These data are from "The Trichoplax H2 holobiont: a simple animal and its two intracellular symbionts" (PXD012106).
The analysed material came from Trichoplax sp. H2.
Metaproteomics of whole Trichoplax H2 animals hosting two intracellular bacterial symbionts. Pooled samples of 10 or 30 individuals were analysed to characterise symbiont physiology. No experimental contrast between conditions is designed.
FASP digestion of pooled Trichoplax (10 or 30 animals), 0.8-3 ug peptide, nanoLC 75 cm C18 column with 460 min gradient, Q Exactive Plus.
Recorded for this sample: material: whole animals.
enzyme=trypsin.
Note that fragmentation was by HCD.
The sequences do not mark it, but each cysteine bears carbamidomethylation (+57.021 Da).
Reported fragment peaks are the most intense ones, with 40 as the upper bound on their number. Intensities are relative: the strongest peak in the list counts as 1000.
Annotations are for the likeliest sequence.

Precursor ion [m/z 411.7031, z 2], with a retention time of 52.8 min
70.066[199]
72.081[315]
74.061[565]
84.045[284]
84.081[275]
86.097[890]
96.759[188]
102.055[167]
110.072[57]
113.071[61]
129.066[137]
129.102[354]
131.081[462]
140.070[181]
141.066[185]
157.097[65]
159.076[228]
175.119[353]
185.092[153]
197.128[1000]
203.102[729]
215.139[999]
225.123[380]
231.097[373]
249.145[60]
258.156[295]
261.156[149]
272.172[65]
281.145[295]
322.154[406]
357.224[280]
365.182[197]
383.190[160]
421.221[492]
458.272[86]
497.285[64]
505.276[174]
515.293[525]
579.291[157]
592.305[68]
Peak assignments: 261.156 y2, 505.276 y4, 592.305 y5, 231.097 b2, 129.102 y1-H2O, 74.061 a1, 203.102 a2, 70.066 immonium P, 84.045 immonium E-H2O, 84.081 immonium K-NH3, 102.055 immonium E
ID: TESPFNK (confidence 95%)
Modified residues: none
Calculated monoisotopic mass: 821.3919 Da
Error: -0.3 ppm
Backbone bonds with an ion: 3 of 6